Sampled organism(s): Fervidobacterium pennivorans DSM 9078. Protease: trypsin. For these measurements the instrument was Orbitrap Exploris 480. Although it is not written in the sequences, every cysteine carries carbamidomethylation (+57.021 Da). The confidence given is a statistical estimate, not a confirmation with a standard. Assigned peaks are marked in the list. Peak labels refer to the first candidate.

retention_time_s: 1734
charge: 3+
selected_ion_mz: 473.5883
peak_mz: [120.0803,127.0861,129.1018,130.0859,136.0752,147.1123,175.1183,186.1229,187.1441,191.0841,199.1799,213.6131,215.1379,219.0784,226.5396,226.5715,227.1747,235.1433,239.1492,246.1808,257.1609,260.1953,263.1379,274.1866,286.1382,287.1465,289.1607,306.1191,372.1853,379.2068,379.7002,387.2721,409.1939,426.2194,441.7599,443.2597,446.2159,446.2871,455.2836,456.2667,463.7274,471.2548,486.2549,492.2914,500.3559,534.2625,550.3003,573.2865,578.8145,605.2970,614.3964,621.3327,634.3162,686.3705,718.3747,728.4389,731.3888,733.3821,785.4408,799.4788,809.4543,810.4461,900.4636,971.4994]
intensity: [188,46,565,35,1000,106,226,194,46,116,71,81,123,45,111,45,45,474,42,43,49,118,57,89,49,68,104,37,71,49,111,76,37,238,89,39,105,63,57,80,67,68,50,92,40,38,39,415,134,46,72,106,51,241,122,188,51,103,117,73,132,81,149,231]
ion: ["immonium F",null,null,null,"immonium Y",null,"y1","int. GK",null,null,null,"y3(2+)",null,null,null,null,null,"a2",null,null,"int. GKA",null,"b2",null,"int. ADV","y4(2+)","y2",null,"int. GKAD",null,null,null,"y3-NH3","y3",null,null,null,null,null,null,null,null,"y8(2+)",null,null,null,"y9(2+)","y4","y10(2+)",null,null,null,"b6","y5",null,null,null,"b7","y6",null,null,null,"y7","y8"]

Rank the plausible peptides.
YVGKADVIFHNR
Match confidence: firm
Not ruled out: none found
Probably mixed in: M[Oxidation]ANNLIVR/2 at m/z 473.76, with b2 219.0784, y2 274.1866, y3 387.2721, y4 500.3559, y5 614.3964, y6 728.4389, y7 799.4788